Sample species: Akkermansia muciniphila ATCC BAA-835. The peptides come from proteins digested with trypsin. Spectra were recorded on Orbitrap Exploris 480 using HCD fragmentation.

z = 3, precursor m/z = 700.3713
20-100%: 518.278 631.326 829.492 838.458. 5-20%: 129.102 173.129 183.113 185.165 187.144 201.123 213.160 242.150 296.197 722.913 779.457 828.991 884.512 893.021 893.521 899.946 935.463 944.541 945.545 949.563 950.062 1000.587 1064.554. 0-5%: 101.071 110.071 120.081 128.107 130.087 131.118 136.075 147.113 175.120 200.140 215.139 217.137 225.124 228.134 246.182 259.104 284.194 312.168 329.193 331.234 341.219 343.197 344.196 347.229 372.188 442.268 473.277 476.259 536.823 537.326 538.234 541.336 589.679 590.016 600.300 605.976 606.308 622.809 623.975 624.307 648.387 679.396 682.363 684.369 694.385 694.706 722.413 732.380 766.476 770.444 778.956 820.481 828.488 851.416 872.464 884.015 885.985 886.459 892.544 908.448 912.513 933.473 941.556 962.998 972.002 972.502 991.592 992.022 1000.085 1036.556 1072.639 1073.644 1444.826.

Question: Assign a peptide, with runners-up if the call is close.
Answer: VIAPWRDPEFRQQFPGR [99%]

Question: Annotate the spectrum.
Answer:
631.326,y10++
838.458,b7+
518.278,y8++
1064.554,b9+
935.463,y15-NH3++
185.165,a2+
899.946,y14-NH3++
213.160,b2+
175.120,y1+
101.071,Q immonium
622.809,y10-NH3++
962.998,b16++
732.380,y6+
606.308,b10++
120.081,F immonium
312.168,y3-NH3+
329.193,y3+
605.976,y14+++
851.416,y13-NH3++
684.369,b11++
908.448,y14++
1036.556,a9+
476.259,y4+
284.194,b3+
Probably co-isolated: VTLQVISNGLKPAQTTVTVK, charge 3, m/z 699.75; its peaks: y1+ 147.113, b2+ 201.123, y2+ 246.182, y3+ 347.229, b4+ 442.268, b5+ 541.336, b9+ 912.513, y9+ 944.541, y10+ 1072.639